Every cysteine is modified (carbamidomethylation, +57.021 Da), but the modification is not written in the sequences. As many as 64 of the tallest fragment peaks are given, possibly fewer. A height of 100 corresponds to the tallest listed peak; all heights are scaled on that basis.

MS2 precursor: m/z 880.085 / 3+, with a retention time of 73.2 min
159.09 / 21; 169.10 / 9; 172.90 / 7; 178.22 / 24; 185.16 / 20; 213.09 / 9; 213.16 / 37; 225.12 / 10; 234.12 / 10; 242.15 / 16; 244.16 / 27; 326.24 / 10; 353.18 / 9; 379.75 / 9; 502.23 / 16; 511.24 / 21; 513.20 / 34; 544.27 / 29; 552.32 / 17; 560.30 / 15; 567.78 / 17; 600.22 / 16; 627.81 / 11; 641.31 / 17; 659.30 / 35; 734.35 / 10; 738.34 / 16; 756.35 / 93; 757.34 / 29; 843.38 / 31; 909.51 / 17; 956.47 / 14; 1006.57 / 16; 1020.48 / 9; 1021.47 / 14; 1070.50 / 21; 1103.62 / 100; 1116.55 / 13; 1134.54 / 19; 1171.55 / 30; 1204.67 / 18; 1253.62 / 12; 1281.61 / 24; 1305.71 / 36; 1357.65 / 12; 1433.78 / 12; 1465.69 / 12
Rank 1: FNGGGHINHSIFWTNLSPN[Deamidated]GGGEPK
Confidence in the match: highly likely, 90%
Modifications: deamidation on N19
Theoretical neutral mass: 2637.2360 Da
Backbone bonds with an ion: 11 of 24
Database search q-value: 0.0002
Measured neutral mass: 2637.233 Da
Residues the ladder does not order: F1-S10, G20-E23, P24-K25
Fragment matches: 756.35 = y(8); 659.30 = y(7); 513.20 = internal-PN[Deamidated]GGGE; 843.38 = y(9); 1171.55 = y(12); 544.27 = y(6); 244.16 = y(2); 1281.61 = b(12); 1070.50 = y(11); 159.09 = immonium W; 511.24 = b(10)++; 1134.54 = b(11); 641.31 = b(12)++; 567.78 = b(11)++; 738.34 = y(8)-H2O; 502.23 = b(10)-H2O++; 1021.47 = b(10); 956.47 = y(10); 1116.55 = b(11)-H2O; 1357.65 = y(13); 1253.62 = a(12); 734.35 = b(13)++; 234.12 = a(2); 213.09 = internal-PN[Deamidated]

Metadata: The sample was taken from Homo sapiens. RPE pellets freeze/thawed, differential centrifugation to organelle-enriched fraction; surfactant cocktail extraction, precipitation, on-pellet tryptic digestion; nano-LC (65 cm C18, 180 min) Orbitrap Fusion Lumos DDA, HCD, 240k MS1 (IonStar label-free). Sample conditions: material: retinal pigment epithelium, organelle-enriched fraction; clinical group: no AMD (Minnesota Grading System stage 1). The peptides result from digestion with trypsin. Measurements were performed with Orbitrap Fusion Lumos as the instrument.